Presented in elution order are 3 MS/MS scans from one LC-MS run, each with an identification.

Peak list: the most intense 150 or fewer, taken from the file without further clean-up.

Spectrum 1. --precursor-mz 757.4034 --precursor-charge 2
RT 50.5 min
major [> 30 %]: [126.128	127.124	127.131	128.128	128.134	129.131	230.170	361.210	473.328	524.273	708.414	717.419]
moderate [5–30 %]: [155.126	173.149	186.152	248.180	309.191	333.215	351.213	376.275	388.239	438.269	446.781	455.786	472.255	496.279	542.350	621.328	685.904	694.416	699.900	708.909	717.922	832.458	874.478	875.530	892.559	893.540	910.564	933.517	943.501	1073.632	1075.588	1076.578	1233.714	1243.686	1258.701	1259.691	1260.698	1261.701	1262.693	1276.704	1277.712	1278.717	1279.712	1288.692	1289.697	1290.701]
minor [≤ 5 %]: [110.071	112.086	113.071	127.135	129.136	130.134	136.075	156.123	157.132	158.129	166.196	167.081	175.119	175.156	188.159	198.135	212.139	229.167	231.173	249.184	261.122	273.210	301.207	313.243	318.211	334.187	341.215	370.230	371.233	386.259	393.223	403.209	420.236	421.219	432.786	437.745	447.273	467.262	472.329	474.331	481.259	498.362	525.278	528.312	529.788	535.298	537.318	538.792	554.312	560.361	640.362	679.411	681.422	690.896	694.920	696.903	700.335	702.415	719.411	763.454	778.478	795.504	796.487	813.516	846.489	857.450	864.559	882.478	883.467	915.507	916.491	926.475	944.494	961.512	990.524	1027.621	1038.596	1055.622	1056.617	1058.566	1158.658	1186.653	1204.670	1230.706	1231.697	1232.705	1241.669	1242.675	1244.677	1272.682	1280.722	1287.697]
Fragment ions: y1 376.275; y2 473.328; y6 990.524; b1 361.210; b2 524.273; b3 621.328; b5 874.478; b5 2+ 437.745; y3-H3PO4 542.350; y5-H3PO4 795.504; y6-H3PO4 892.559; y6-H3PO4 2+ 446.781; y7-H3PO4 1055.622; y7-H3PO4 2+ 528.312; b5-NH3 857.450; b6-H3PO4 943.501; b6-H3PO4 2+ 472.255; a1 333.215; a2 496.279; a5 846.489; precursor-H3PO4 2+ 708.414; internal PPR 351.213; immonium R-NH3 112.086; immonium Y 136.075; tag ion 230.170; tag reporter 126.128; tag reporter 127.124; tag reporter 127.131; tag reporter 127.135; tag reporter 128.128; tag reporter 128.134; tag reporter 129.131; tag reporter 129.136; tag reporter 130.134; tag ion M+1 231.173; y2 M+1 474.331; b2 M+1 525.278; precursor-H3PO4 2+ M+1 708.909; y7-H3PO4 M+1 1056.617
First choice: [TMT6plex]-MYPPRS[Phospho]PK[TMT6plex] [firm, 99%]

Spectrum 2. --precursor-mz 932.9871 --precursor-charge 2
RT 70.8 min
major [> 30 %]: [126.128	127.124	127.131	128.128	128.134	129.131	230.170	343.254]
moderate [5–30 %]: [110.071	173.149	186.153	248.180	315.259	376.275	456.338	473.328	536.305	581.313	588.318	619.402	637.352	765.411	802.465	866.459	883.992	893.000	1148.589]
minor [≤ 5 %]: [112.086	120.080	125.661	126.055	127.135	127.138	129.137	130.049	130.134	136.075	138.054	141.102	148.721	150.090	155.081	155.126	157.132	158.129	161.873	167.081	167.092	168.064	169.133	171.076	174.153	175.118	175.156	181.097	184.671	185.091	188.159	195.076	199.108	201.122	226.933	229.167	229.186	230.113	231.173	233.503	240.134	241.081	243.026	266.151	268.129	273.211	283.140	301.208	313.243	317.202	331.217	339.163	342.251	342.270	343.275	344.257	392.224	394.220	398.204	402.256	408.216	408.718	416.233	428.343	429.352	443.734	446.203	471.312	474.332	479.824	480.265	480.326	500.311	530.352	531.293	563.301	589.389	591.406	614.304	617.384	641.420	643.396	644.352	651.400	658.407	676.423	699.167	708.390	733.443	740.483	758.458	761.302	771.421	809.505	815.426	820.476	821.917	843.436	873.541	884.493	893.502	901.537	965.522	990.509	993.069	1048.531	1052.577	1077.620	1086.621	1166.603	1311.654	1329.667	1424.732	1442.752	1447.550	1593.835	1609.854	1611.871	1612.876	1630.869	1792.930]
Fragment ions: y1 376.275; y2 536.305; y3 637.352; y4 708.390; y5 765.411; y6 866.459; y7 965.522; b1 343.254; b2 456.338; b3 619.402; b4 676.423; b5 733.443; b11 1329.667; y10-H3PO4 1148.589; y12-H3PO4 1424.732; b4-H2O 658.407; b6-H3PO4 802.465; b7-H3PO4 901.537; b11-H2O 1311.654; a1 315.259; a2 428.343; a3 591.406; precursor-H3PO4 2+ 883.992; internal TGA 230.113; immonium Y 136.075; tag ion 230.170; tag reporter 126.128; tag reporter 127.124; tag reporter 127.131; tag reporter 127.135; tag reporter 127.138; tag reporter 128.128; tag reporter 128.134; tag reporter 129.131; tag reporter 129.137; tag reporter 130.134; tag ion M+1 231.173; b1 M+1 344.257; precursor-H3PO4 2+ M+1 884.493
First choice: [TMT6plex]-IIYGGS[Phospho]VTGATC[Carbamidomethyl]K[TMT6plex] [firm, 99%]

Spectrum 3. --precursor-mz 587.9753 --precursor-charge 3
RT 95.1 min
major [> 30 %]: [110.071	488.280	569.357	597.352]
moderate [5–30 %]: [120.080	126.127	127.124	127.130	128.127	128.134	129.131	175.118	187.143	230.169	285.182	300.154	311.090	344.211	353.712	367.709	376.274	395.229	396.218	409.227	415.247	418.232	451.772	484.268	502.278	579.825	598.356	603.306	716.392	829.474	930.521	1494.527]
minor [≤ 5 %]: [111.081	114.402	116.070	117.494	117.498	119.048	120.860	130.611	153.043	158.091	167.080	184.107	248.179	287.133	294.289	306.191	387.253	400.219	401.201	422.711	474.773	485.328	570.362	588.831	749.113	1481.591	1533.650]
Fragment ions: y1 175.118; y4 488.280; y5 603.306; y6 716.392; y7 829.474; y8 930.521; b1 344.211; b2 415.247; y1-NH3 158.091; y2-NH3 287.133; y3-NH3 400.219; b3-H3PO4 484.268; b4-H3PO4 597.352; b5-H3PO4 2+ 367.709; b6-H3PO4 2+ 418.232; b7-H3PO4 2+ 474.773; a2 387.253; internal LDA 300.154; immonium H 110.071; tag ion 230.169; tag reporter 126.127; tag reporter 127.124; tag reporter 127.130; tag reporter 128.127; tag reporter 128.134; tag reporter 129.131; b4-H3PO4 M+1 598.356
First choice: [TMT6plex]-NAS[Phospho]IHTLLDALER [firm, 99%]

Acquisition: The specimen is from Homo sapiens. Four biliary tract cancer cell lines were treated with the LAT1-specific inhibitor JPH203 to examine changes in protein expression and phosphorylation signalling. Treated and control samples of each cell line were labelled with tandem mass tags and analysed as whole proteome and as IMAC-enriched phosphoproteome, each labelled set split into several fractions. Cleavage enzyme: trypsin. For these measurements the instrument was Q Exactive.